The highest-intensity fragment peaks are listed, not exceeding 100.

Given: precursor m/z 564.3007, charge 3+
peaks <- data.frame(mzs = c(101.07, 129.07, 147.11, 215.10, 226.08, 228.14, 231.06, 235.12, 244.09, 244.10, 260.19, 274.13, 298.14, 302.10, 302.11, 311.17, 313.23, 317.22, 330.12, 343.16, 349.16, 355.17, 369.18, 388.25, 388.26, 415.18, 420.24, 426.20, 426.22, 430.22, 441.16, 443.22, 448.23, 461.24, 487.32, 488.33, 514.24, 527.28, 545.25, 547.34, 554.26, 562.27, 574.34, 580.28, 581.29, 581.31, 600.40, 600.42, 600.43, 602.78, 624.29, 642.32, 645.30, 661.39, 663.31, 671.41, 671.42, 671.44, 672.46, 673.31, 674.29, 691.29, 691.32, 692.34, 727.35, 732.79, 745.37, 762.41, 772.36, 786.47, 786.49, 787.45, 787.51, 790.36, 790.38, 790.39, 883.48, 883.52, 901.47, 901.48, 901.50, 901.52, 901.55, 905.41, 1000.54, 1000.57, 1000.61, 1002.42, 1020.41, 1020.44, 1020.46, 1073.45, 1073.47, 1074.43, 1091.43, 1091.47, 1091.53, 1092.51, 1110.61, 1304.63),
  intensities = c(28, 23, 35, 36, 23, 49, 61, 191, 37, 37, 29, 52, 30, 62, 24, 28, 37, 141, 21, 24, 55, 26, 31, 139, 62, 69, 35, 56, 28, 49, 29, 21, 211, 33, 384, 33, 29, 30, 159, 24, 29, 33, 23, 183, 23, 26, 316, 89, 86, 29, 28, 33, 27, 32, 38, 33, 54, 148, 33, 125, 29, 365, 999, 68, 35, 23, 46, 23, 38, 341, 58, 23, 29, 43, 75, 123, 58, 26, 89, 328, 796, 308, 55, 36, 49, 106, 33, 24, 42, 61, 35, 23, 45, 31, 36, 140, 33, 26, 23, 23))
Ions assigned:
- y1+ +K, 147.11
- y3+ +GI, 317.22
- y4+ +A, 388.25
- y5+ +V, 487.32
- y6+ +I, 600.40
- y7+ +A, 671.44
- y8+ +D, 786.47
- y9+ +D, 901.50
- y10+ +V, 1000.57
- b2+ +HP, 235.12
- b4+ +GG, 349.16
- b5+ +V, 448.23
- b7+ +DQ, 691.32
- b8+ +V, 790.38
- b9+ +D, 905.41
- b10+ +D, 1020.44
- b11+ +A, 1091.47
- b12++ +I, 602.78
- y9-H2O+, 883.48
- y11-H2O+, 1110.61
- b3-H2O+, 274.13
- b5-H2O+, 430.22
- b6-H2O+, 545.25
- b7-H2O+, 673.31
- b7-NH3+, 674.29
- b8-H2O+, 772.36
- b10-H2O+, 1002.42
- b11-H2O+, 1073.47
- b11-NH3+, 1074.43
- a5+, 420.24
- AG internal, 129.07
- DD internal, 231.06
- DDA internal, 302.10
- PGGV internal, 311.17
- VDQ internal, 343.16
- DDAI internal, 415.18
- PGGVD internal, 426.20
- imm(Q), 101.07
Candidate: HPGGVDQVDDAIVAGIK (prob. 0.50); HPGGVDQVDDALVAGIK (prob. 0.50)

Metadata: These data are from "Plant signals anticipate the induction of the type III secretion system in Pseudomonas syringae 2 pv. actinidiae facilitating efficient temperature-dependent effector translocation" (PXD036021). The sample material stems from Pseudomonas syringae. Cleavage enzyme: trypsin. Tandem mass spectra were obtained on TripleTOF 5600.